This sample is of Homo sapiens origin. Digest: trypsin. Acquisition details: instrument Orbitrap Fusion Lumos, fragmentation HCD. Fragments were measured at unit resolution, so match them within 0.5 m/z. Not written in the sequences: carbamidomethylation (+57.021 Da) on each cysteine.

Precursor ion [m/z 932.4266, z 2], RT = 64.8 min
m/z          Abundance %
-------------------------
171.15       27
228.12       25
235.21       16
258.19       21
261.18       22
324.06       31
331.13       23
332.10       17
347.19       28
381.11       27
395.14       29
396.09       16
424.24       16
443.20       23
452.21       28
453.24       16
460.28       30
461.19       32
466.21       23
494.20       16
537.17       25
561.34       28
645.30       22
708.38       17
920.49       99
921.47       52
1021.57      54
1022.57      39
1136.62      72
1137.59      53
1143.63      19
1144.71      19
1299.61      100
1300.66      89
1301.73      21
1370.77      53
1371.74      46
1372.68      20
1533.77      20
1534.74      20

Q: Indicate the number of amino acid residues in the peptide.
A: Its length is 16 residues.

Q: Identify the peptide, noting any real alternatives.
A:
1) IGCYAYDTPDFTLAEK (secure, 99%)

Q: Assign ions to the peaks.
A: {"b2": 171.15, "y2-H2O": 258.19, "b3": 331.13, "y3": 347.19, "y4-NH3": 443.20, "y4": 460.28, "y8²⁺": 461.19, "a4": 466.21, "b4": 494.20, "a5": 537.17, "y5": 561.34, "y6": 708.38, "y8": 920.49, "y8+i": 921.47, "y9": 1021.57, "y9+i": 1022.57, "y10": 1136.62, "y10+i": 1137.59, "y11": 1299.61, "y11+i": 1300.66, "y12": 1370.77, "y12+i": 1371.74, "y13": 1533.77, "y13+i": 1534.74}

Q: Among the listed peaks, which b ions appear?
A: b2, b3 and b4.